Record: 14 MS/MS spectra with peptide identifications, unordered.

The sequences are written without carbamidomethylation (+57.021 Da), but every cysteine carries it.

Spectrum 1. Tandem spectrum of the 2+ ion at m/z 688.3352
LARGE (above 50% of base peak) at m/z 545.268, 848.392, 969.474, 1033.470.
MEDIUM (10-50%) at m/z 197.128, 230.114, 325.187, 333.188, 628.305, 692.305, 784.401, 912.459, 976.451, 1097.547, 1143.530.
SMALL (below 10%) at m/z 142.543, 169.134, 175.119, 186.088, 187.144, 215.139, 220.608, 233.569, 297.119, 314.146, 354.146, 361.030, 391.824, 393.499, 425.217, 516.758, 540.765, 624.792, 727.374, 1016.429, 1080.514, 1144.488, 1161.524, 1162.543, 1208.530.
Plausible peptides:
- ITQGQGVM(+15.99)PDGTR [0.99]
Peak labels:
  175.119 y1
  333.188 y3
  545.268 y5
  692.305 y6
  848.392 y8
  976.451 y9
  1033.470 y10
  1161.524 y11
  215.139 b2
  628.305 y6-CH4SO
  727.374 y7-CH4SO
  912.459 y9-CH4SO
  969.474 y10-CH4SO
  1143.530 y11-H2O
  197.128 b2-H2O
  325.187 b3-H2O
  187.144 a2
  186.088 internal QG
  230.114 internal TQ
  314.146 internal QGQ

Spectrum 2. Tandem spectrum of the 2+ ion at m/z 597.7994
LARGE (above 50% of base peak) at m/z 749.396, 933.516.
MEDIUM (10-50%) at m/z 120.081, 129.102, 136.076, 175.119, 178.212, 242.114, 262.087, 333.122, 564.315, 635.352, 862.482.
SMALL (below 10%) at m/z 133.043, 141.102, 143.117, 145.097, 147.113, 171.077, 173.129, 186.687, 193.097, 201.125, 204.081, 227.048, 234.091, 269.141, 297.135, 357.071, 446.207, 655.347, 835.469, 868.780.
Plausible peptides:
- TCALNAFLER [0.99]
Peak labels:
  175.119 y1
  564.315 y4
  635.352 y5
  749.396 y6
  862.482 y7
  933.516 y8
  262.087 b2
  333.122 b3
  446.207 b4
  234.091 a2
  120.081 imm(F)
  133.043 imm(C(cam))

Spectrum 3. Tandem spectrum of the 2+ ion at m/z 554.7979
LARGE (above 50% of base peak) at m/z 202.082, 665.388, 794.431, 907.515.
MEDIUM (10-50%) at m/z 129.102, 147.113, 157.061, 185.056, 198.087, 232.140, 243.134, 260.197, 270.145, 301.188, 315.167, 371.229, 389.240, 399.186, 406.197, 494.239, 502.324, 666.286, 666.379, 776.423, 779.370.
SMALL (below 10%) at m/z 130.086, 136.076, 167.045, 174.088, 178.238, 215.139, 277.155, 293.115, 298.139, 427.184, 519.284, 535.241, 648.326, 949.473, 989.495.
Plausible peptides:
- SNLEYLELK [0.99]
Peak labels:
  147.113 y1
  260.197 y2
  389.240 y3
  502.324 y4
  665.388 y5
  794.431 y6
  907.515 y7
  202.082 b2
  315.167 b3
  129.102 y1-H2O
  130.086 y1-NH3
  371.229 y3-H2O
  776.423 y6-H2O
  185.056 b2-NH3
  298.139 b3-NH3
  427.184 b4-NH3
  174.088 a2
  215.139 internal LE-CO
  243.134 internal LE
  277.155 internal YL
  293.115 internal EY
  406.197 internal LEY
  519.284 internal LEYL
  535.241 internal EYLE
  136.076 imm(Y)

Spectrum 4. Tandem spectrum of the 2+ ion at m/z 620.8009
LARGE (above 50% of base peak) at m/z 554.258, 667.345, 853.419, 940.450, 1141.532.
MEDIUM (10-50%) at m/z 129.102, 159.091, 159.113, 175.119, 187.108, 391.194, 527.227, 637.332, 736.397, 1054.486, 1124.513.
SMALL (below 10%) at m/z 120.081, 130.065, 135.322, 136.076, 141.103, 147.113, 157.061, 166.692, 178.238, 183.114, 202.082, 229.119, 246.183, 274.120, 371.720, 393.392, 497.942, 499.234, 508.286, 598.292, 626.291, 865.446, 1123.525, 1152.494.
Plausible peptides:
- VSNSWLYSER [0.99]
Peak labels:
  175.119 y1
  391.194 y3
  554.258 y4
  667.345 y5
  853.419 y6
  940.450 y7
  1054.486 y8
  1141.532 y9
  187.108 b2
  1123.525 y9-H2O
  1124.513 y9-NH3
  159.113 a2
  202.082 internal SN
  274.120 internal SW
  136.076 imm(Y)
  159.091 imm(W)

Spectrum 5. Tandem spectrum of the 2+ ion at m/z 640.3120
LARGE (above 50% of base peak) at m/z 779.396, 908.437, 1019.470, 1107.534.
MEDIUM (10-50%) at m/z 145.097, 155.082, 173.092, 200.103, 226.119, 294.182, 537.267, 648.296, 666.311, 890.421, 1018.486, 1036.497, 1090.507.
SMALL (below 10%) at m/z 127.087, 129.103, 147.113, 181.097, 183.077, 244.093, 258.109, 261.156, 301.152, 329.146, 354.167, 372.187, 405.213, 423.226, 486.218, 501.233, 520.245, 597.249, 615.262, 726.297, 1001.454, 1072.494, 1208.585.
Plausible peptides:
- ATAQELENEFK [0.99]
Peak labels:
  147.113 y1
  294.182 y2
  423.226 y3
  537.267 y4
  666.311 y5
  779.396 y6
  908.437 y7
  1036.497 y8
  1107.534 y9
  1208.585 y10
  173.092 b2
  372.187 b4
  501.233 b5
  129.103 y1-H2O
  405.213 y3-H2O
  520.245 y4-NH3
  648.296 y5-H2O
  890.421 y7-H2O
  1018.486 y8-H2O
  1019.470 y8-NH3
  1090.507 y9-NH3
  155.082 b2-H2O
  226.119 b3-H2O
  145.097 a2
  200.103 internal AQ
  244.093 internal EN
  258.109 internal QE
  301.152 internal TAQ
  329.146 internal AQE
  486.218 internal ELEN

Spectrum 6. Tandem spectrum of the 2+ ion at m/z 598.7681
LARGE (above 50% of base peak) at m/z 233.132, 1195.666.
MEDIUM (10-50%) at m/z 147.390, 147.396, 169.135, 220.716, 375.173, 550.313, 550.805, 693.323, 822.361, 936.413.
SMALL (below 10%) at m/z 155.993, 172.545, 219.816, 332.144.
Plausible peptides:
- M(+15.99)LNEGLDM(+15.99)NK [0.90]
Peak labels:
  693.323 y6
  822.361 y7
  936.413 y8
  375.173 b3
  233.132 a2

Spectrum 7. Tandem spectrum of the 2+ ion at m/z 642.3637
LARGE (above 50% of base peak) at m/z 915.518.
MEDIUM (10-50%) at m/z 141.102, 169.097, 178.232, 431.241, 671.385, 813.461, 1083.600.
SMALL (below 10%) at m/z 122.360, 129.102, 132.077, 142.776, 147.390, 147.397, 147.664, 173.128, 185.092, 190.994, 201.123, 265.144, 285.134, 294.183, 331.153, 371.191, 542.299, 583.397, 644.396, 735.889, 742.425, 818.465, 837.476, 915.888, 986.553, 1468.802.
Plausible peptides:
- SLPAPSSPVVTTK [0.90]
Peak labels:
  644.396 y6
  818.465 y8
  915.518 y9
  986.553 y10
  1083.600 y11
  542.299 y11++
  201.123 b2
  129.102 y1-H2O
  173.128 a2
  141.102 internal PA-CO
  169.097 internal PA
  185.092 internal PS
  371.191 internal SSPV

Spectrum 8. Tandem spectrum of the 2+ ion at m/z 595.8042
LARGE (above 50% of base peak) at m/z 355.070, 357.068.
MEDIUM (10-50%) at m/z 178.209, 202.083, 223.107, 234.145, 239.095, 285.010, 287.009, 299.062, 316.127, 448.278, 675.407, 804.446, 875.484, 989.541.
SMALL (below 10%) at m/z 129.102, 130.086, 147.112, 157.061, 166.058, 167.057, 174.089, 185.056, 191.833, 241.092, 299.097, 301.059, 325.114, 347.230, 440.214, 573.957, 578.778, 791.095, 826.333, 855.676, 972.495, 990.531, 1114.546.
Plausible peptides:
- SNNAENITLSK [0.99]
Peak labels:
  147.112 y1
  234.145 y2
  347.230 y3
  448.278 y4
  675.407 y6
  804.446 y7
  875.484 y8
  989.541 y9
  202.083 b2
  316.127 b3
  129.102 y1-H2O
  130.086 y1-NH3
  972.495 y9-NH3
  185.056 b2-NH3
  299.097 b3-NH3
  174.089 a2

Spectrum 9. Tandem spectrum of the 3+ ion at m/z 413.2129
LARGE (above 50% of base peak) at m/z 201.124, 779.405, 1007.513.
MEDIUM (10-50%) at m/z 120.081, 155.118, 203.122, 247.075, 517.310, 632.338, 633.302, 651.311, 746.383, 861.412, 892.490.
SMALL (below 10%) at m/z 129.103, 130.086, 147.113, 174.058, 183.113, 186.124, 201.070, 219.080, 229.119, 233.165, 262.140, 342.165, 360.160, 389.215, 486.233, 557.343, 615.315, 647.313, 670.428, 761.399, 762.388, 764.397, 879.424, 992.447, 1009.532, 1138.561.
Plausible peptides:
- VMDLFDRVDK [0.99]
Peak labels:
  147.113 y1
  262.140 y2
  517.310 y4
  632.338 y5
  779.405 y6
  892.490 y7
  1007.513 y8
  1138.561 y9
  129.103 y1-H2O
  130.086 y1-NH3
  615.315 y5-NH3
  761.399 y6-H2O
  203.122 a2
  201.124 internal DL-CO
  219.080 internal MD-CO
  229.119 internal DL
  247.075 internal MD
  360.160 internal MDL
  486.233 internal DRVD
  120.081 imm(F)

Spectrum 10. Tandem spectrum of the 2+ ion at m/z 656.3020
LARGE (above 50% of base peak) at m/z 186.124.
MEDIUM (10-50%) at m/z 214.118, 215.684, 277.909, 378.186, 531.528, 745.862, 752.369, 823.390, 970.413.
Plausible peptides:
- NVQM(+15.99)ANETFNK [0.90]
Peak labels:
  752.369 y6
  823.390 y7
  970.413 y8
  214.118 b2
  186.124 a2

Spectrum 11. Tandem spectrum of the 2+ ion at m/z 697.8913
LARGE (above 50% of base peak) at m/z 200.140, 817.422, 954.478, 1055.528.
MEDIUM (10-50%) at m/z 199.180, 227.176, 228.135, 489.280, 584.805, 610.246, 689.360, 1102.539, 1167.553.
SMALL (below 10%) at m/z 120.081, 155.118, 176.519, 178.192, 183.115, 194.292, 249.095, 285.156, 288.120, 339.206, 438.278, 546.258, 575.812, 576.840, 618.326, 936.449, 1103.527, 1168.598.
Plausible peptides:
- LLLTHQAEINSR [0.99]
Peak labels:
  489.280 y4
  618.326 y5
  689.360 y6
  817.422 y7
  954.478 y8
  1055.528 y9
  584.805 y10++
  227.176 b2
  199.180 a2
  200.140 internal IN-CO
  228.135 internal IN

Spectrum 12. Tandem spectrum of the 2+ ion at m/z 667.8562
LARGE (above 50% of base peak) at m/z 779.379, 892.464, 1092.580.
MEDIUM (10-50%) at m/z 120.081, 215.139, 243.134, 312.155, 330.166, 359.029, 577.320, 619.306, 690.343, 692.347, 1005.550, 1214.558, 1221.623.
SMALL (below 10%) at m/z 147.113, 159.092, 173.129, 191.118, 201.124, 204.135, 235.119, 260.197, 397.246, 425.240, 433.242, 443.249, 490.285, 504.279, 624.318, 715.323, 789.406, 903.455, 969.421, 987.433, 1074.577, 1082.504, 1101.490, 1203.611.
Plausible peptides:
- IESLLSDSTELK [0.99]
Peak labels:
  147.113 y1
  260.197 y2
  490.285 y4
  577.320 y5
  692.347 y6
  779.379 y7
  892.464 y8
  1005.550 y9
  1092.580 y10
  1221.623 y11
  243.134 b2
  330.166 b3
  443.249 b4
  1074.577 y10-H2O
  1203.611 y11-H2O
  312.155 b3-H2O
  425.240 b4-H2O
  215.139 a2
  173.129 internal SL-CO
  201.124 internal SL

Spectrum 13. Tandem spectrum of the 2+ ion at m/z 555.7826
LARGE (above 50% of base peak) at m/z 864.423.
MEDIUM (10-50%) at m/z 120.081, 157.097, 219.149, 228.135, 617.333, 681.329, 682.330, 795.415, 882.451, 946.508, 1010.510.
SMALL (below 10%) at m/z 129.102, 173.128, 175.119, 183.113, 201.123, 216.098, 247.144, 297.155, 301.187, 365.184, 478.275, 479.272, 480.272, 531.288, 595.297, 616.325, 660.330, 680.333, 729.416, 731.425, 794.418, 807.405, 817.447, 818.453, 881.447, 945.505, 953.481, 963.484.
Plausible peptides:
- FVGFEENIR [0.99]
Peak labels:
  175.119 y1
  531.288 y4
  660.330 y5
  807.405 y6
  864.423 y7
  963.484 y8
  247.144 b2
  219.149 a2
  120.081 imm(F)

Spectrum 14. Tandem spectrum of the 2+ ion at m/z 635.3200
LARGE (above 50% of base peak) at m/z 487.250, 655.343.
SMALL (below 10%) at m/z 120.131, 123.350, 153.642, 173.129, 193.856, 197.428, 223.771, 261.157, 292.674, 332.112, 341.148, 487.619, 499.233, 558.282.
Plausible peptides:
- LSEDAVPAPENK [0.90]
Peak labels:
  261.157 y2
  487.250 y4
  558.282 y5
  655.343 y6
  173.129 a2
  332.112 internal SED
  341.148 internal PEN

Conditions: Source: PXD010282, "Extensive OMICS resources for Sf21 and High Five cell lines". Species listed for the study: Spodoptera frugiperda and Trichoplusia ni. Protein digestion was performed with trypsin. Fragment m/z values are singly charged equivalents where a charge could be assigned, and as recorded otherwise.